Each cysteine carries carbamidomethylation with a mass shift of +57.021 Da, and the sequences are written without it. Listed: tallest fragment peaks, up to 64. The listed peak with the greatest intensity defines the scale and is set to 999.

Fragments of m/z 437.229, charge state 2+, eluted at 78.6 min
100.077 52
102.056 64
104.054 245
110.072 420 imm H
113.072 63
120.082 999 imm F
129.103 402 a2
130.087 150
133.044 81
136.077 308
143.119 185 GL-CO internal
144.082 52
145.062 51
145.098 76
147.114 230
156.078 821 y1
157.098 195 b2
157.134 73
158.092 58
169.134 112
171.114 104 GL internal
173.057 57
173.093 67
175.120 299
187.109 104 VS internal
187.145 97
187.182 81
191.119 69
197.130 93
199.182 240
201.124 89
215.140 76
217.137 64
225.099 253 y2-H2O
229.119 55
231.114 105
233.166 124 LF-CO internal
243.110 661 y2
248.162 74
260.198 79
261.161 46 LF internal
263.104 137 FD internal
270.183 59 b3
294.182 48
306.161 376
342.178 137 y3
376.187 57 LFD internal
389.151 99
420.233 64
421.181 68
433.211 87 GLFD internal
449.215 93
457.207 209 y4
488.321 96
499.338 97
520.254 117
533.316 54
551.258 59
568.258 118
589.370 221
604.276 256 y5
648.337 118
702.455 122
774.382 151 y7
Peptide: VGLFDVSH, secure
Intensity explained: 52%
Bonds covered: 7 of 7
Protein's organism: Candida albicans
Precursor neutral mass: 872.443 Da

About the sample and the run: Species: Candida albicans. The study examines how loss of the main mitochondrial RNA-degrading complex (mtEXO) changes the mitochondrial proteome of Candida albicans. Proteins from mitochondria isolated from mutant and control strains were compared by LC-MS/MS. Recorded for this sample: material: isolated mitochondria; extract: FASP trypsin digest. The peptides result from digestion with trypsin. Data were collected with HCD fragmentation on LTQ Orbitrap Elite.